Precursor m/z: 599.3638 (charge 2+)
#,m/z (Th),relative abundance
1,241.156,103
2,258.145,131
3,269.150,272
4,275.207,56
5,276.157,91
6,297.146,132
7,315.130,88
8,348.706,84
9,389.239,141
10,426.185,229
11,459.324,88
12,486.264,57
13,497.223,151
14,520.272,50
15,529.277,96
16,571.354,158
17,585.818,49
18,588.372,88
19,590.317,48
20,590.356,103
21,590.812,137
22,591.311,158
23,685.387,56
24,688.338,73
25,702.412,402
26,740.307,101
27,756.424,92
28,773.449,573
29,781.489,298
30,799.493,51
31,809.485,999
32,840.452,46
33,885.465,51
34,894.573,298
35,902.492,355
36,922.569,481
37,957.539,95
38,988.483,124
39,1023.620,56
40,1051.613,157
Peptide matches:
- IRESLPLIEK | 0.99
PTMs: none
Chemical formula: C54H96N14O16
Bond coverage: 6 of 9
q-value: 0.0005
Source protein: Alanine--tRNA ligase (alaS, A0A444W134)
Protein positions: 627-636
Precursor neutral mass: 1196.713 Da
Residues the ladder does not order: I1-E3, L5-P6
What each peak is:
y2-H2O: 258.15
y2: 276.16
b6 2+: 348.71
y3: 389.24
b4: 486.26
parent-H2O 2+: 590.36
y7-H2O: 781.49
y7: 799.49
b7: 809.49
a8: 894.57
b8: 922.57
a9: 1023.62
b9: 1051.61

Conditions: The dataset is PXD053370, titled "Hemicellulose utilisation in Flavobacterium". In terms of species, the sample is from Flavobacterium sp. F52. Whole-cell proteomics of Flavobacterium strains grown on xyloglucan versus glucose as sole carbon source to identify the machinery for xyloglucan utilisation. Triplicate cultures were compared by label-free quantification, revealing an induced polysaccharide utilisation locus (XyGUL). Conditions of this sample: strain: DSM2064 (UW101); material: whole cells; medium: minimal A medium with xyloglucan. Enzyme used for proteolysis: trypsin. Source instrument: Orbitrap Fusion.